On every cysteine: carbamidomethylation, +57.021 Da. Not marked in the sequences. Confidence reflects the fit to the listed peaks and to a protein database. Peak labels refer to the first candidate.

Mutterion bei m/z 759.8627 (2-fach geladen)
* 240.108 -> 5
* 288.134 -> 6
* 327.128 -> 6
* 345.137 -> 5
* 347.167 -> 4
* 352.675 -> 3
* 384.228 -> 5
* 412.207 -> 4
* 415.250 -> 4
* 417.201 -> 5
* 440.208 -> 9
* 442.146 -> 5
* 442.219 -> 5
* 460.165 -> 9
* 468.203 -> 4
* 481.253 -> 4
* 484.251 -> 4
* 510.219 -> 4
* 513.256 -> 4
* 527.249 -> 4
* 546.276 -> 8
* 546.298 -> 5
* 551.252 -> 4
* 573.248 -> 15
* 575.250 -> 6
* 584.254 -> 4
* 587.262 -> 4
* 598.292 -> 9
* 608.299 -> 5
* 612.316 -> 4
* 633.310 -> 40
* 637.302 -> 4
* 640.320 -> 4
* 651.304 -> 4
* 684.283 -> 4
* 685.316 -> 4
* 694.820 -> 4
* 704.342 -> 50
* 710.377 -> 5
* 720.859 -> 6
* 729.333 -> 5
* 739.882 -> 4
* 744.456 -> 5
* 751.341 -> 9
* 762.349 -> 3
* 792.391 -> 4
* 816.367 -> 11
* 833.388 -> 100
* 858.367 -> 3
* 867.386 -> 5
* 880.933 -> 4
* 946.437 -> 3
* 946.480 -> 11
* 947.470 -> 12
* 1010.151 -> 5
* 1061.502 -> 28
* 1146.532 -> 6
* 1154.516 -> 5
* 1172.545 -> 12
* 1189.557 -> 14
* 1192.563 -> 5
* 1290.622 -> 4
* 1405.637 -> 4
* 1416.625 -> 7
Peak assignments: 833.388: y7 | 704.342: y6 | 633.310: y5 | 1061.502: y9 | 573.248: b5 | 1189.557: y10 | 1172.545: y10-NH3 | 816.367: y7-NH3 | 946.480: y8 | 460.165: internal DTQD | 440.208: b4-H2O | 751.341: precursor-NH3++ | 546.276: y4 | 327.128: internal DTQ-H2O | 417.201: y7++ | 442.219: y3-NH3 | 345.137: internal DTQ | 637.302: y11-NH3++ | 1405.637: y12 | 694.820: y12-NH3++ | 1290.622: y11 | 352.675: y6++
Possible peptides: {"IDTQDIEASSHFR": "99%"}
Molecular formula: C64H99N19O24
Calculated monoisotopic mass: 1517.7110 Da
Precursor error: -0.1 ppm
Intensity explained: 64%
Backbone bonds with an ion: 9 of 12
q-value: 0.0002
Neutral mass: 1517.711 Da
Residues the ladder does not order: S10-R13

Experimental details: The sample was sourced from Mus musculus. Experimental condition: material: sperm from caudal epididymis; time: 8 weeks old; multiplexed genotypes: Tmem232 knockout and wild type. The peptides result from digestion with trypsin. Instrument used: timsTOF Pro. The peak lists were processed by MaxQuant, which moves fragments of known charge to their 1+ m/z.